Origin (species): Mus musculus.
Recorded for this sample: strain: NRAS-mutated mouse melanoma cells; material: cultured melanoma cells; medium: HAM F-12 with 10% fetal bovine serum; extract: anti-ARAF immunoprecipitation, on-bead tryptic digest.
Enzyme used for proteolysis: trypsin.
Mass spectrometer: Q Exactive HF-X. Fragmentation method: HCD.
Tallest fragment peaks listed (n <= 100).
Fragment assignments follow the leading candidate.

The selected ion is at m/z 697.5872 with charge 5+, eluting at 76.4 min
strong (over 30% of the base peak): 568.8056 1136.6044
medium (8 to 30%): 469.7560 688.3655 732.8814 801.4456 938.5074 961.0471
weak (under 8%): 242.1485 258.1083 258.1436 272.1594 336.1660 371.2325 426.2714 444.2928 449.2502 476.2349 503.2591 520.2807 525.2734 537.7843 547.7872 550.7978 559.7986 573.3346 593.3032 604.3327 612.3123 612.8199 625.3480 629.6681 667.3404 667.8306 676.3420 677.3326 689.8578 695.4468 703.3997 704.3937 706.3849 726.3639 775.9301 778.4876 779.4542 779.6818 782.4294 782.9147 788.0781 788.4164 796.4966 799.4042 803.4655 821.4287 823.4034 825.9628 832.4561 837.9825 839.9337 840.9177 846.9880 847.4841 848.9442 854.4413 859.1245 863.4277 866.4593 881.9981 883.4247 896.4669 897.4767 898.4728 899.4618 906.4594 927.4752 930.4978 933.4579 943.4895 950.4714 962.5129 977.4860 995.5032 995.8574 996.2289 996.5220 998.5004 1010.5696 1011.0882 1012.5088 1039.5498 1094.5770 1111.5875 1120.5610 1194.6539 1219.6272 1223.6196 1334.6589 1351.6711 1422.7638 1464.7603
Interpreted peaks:
476.23 y4+
604.33 y5+
703.40 y6+
866.46 y7+
995.50 y8+
1094.58 y9+
547.79 y9++
1223.62 y10+
612.31 y10++
1351.67 y11+
676.34 y11++
1464.76 y12+
732.88 y12++
782.43 y13++
839.93 y14++
896.47 y15++
1039.55 y19++
788.08 y22+++
859.12 y24+++
930.50 y26+++
995.86 y28+++
272.16 b3+
371.23 b4+
695.45 b7+
796.50 b8+
803.47 b17++
846.99 b18++
961.05 b20++
1010.57 b21++
977.49 y8-H2O+
1334.66 y11-NH3+
667.34 y11-H2O++
667.83 y11-NH3++
778.49 b8-H2O+
779.45 b8-NH3+
837.98 b18-H2O++
426.27 int KPVT
520.28 int EYVK
788.42 y22+++ 13C
847.48 b18++ 13C
Candidates:
* SALVKPVTINVGRAGAASLDVIQEVEYVKEEAK (99%)
Molecular formula: C154H259N41O50; Calculated monoisotopic mass: 3482.8984 Da; Precursor error: +0.3 ppm; Share of listed intensity explained: 34%; Bonds covered: 21 of 32; Source protein: Probable ATP-dependent RNA helicase DDX41 (Ddx41, Q91VN6); Protein's organism: Mus musculus; Measured neutral mass: 3482.900 Da; Residues the ladder does not order: S1-L3, P6-V7, N10-V11, G12-A14, G15-A17, E30-K33